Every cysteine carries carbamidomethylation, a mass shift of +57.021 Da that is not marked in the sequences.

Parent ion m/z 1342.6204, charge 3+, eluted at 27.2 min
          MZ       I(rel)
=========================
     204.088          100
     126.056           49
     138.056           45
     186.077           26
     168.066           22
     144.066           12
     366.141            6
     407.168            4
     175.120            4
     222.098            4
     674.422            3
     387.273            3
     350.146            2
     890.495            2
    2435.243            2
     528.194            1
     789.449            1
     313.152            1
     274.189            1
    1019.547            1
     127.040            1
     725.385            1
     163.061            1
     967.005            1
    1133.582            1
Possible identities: unknown

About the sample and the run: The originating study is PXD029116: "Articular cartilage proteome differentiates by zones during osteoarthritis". Sample origin: Homo sapiens. The proteins were cleaved with trypsin. Spectrometer: Q Exactive.